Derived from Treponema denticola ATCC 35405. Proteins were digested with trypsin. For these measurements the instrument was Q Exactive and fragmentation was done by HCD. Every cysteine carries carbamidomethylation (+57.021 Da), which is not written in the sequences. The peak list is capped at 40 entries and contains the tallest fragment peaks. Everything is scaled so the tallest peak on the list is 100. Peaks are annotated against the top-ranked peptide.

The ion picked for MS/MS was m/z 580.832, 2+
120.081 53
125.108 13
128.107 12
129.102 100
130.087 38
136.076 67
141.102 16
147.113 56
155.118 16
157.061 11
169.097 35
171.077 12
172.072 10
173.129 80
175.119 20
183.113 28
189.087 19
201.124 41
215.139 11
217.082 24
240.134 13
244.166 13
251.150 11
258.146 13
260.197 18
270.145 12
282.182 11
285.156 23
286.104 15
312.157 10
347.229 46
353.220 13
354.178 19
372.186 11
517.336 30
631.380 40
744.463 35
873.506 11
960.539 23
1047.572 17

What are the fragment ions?
147.113 (y1 +K); 260.197 (y2 +I); 347.229 (y3 +S); 517.336 (y5 +GL); 631.380 (y6 +N); 744.463 (y7 +L); 873.506 (y8 +E); 960.539 (y9 +S); 1047.572 (y10 +S); 201.124 (b2 +LS); 129.102 (y1-H2O); 130.087 (y1-NH3); 183.113 (b2-H2O); 270.145 (b3-H2O); 173.129 (a2); 172.072 (NG internal); 189.087 (SE-CO internal); 217.082 (SE internal); 240.134 (GLS-H2O internal); 258.146 (GLS internal); 285.156 (LNG internal); 372.186 (NGLS internal)

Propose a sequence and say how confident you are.
LSSELNGLSIK
How sure: 0.99

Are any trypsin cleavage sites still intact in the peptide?
None were missed.

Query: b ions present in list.
b2.